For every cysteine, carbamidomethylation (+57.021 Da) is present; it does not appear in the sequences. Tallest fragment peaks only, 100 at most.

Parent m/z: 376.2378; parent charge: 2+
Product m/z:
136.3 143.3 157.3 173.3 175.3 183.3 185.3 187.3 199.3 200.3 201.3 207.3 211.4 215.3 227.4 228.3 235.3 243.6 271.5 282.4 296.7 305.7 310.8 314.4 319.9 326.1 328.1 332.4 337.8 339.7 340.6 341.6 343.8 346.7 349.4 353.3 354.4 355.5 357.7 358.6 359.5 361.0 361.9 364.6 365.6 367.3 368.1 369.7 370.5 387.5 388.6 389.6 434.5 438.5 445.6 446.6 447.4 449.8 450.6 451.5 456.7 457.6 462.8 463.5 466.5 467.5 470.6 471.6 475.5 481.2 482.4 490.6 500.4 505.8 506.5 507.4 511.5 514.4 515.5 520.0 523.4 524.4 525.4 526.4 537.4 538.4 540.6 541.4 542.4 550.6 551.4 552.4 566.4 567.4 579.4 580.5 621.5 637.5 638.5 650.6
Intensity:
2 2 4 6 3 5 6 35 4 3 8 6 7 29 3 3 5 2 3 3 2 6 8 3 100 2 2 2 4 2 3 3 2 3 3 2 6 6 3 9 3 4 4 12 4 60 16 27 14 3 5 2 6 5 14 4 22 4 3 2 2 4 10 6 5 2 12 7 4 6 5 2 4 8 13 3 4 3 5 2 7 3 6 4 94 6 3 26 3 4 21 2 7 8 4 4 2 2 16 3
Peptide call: LPATIAR[Label:13C(6)15N(4)] (prob. 0.90)
Error: -2.3 ppm
Bonds covered: 4 of 6
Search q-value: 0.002
Protein match: Chromodomain-helicase-DNA-binding protein 4 (CHD4, Q14839)
Precursor neutral mass: 750.461 Da
Identified fragments:
mz,ion
183.3,a2
185.3,y1
211.4,b2
319.9,y6 2+
367.3,precursor-H2O 2+
470.6,y4
541.4,y5
542.4,y5 M+1
567.4,b6
638.5,y6

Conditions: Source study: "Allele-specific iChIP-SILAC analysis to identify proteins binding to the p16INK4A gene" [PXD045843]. Organism: Homo sapiens. Sample conditions: strain: HCT116; material: cells; treatment: anti-FLAG immunoprecipitation (iChIP of p16INK4A locus). Proteolysis: trypsin. Fragmentation was carried out by CID, with LTQ Orbitrap Velos as the instrument. Fragments were measured at unit resolution, so match them within 0.5 m/z.